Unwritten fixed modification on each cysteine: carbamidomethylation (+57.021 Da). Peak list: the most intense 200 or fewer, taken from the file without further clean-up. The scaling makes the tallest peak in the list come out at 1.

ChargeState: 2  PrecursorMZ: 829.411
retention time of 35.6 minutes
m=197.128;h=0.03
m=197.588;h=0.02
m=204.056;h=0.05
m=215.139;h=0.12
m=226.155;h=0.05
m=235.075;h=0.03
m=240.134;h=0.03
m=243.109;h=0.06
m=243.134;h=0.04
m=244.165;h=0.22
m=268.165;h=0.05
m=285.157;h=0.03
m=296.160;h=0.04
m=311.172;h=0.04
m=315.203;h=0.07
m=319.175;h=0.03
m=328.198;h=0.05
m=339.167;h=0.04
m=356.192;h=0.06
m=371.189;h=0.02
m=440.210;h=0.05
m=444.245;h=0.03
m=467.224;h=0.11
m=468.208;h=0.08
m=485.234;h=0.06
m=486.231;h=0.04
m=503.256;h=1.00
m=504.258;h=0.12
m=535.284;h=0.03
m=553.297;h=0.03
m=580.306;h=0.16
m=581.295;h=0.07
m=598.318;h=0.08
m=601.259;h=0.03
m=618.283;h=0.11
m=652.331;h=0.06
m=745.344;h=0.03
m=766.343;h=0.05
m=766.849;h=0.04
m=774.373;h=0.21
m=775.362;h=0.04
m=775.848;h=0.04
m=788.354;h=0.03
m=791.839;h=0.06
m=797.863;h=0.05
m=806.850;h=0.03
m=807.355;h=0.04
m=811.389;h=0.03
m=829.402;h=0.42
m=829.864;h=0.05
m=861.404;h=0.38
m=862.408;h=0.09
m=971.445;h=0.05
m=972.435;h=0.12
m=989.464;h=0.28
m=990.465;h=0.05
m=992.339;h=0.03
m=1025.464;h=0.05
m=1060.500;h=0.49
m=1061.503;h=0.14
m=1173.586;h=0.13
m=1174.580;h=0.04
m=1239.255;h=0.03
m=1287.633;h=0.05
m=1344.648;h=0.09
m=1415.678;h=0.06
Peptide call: ELAGNLAQSGVDPSSGR
Assignment confidence: very high
PTMs: none; Bond coverage: 11 of 16; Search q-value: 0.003
Identified fragments:
a2: 215.139
AGN internal: 243.109
b2: 243.134
GNL internal: 285.157
b3-18: 296.160
y3: 319.175
LAGN internal: 356.192
b4: 371.189
b5-18: 467.224
b5-17: 468.208
b5: 485.234
y5-17: 486.231
y5: 503.256
y5 isotope: 504.258
b6-18: 580.306
b6-17: 581.295
b6: 598.318
y6-17: 601.259
y6: 618.283
b7-17: 652.331
y8: 774.373
y9: 861.404
y9 isotope: 862.408
y10-18: 971.445
y10-17: 972.435
y10: 989.464
y10 isotope: 990.465
y11: 1060.500
y11 isotope: 1061.503
y12: 1173.586
y12 isotope: 1174.580
y13: 1287.633
y14: 1344.648
y15: 1415.678

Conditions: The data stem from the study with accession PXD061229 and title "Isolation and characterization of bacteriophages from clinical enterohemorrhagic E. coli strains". Protein digestion was performed with trypsin. The mass spectrometer used was Orbitrap Fusion Lumos, with HCD as the fragmentation method.